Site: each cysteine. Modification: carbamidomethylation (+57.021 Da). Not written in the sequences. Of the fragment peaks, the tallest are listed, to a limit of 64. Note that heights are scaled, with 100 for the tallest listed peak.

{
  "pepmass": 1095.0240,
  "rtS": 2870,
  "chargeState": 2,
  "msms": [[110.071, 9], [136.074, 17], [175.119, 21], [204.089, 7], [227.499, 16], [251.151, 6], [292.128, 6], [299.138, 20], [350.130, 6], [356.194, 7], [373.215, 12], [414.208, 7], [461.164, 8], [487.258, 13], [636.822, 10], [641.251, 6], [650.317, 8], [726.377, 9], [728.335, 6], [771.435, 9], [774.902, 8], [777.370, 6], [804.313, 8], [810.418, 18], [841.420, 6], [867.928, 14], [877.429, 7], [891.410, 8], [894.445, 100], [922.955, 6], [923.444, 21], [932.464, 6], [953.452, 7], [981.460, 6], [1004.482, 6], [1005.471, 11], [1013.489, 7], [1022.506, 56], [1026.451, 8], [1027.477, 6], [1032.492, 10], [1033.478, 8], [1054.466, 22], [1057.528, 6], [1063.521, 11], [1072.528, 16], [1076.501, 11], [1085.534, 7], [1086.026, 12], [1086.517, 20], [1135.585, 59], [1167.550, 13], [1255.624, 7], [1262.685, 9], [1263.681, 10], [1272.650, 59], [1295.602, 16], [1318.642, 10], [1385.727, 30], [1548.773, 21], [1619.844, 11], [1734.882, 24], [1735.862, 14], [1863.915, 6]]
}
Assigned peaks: 175.12 (y1), 373.22 (y3), 487.26 (y4), 650.32 (y5), 894.45 (y7), 1022.51 (y8), 1135.59 (y9), 1272.65 (y10), 636.82 (y10^2), 1385.73 (y11), 1548.77 (y12), 774.90 (y12^2), 1619.84 (y13), 810.42 (y13^2), 1734.88 (y14), 867.93 (y14^2), 1013.49 (y16^2), 641.25 (b5), 804.31 (b6), 1054.47 (b8), 1167.55 (b9), 1295.60 (b10), 356.19 (y3-NH3), 877.43 (y7-NH3), 1004.48 (y8-H2O), 1005.47 (y8-NH3), 1255.62 (y10-NH3), 922.96 (y15-H2O^2), 923.44 (y15-NH3^2), 299.14 (a2), 1086.03 (precursor-H2O^2), 1086.52 (precursor-NH3^2), 251.15 (internal-LH), 292.13 (internal-YQ), 110.07 (imm. H), 136.07 (imm. Y)
Candidate: YYQN[Deamidated]AYLHLQPFYNPTR (0.98)
Mods: deamidation on N4
Formula: C104H141N25O28
Share of listed intensity explained: 74%
Protein: Alpha-2-macroglobulin like 1 (A2ML1, F1MB32)
Taxon: Bos taurus
Measured neutral mass: 2188.033 Da

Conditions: The specimen is from Bos taurus. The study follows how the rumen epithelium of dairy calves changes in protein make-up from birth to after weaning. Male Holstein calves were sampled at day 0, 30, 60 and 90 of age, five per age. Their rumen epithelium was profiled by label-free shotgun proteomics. Protease used: trypsin. Measured on Q Exactive HF (HCD).